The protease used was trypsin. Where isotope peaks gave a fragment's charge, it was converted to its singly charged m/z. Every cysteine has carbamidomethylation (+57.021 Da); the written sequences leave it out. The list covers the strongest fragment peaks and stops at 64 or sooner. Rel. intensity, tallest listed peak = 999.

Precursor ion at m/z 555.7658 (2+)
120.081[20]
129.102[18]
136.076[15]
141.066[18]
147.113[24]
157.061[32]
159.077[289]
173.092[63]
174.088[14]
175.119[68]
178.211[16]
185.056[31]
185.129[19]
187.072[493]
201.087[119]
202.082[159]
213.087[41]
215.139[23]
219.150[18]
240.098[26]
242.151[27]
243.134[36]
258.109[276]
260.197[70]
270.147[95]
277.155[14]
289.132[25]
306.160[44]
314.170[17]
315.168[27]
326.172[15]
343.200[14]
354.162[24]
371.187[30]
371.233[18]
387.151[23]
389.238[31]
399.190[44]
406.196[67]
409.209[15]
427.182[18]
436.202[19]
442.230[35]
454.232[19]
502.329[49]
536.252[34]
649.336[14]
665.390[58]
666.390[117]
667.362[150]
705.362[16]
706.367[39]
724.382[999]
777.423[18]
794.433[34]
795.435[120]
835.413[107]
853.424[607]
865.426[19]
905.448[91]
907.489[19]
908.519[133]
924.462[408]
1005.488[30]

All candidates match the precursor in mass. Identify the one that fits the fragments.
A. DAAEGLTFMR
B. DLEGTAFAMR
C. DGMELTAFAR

A, peptide DAAEGLTFMR. Matching b and y ions: 9 for A, 2 for B and 1 for C.

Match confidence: very high, 99%
Ion assignments:
- imm F, 120.081
- a2, 159.077
- internal AE-CO, 173.092
- y1, 175.119
- b2, 187.072
- internal AE, 201.087
- internal LT, 215.139
- b3-H2O, 240.098
- b3, 258.109
- y2-NH3, 289.132
- y2, 306.160
- b4, 387.151
- y3-NH3, 436.202
- y5, 667.362
- y6-H2O, 706.367
- y6, 724.382
- y7-H2O, 835.413
- y7, 853.424
- y8, 924.462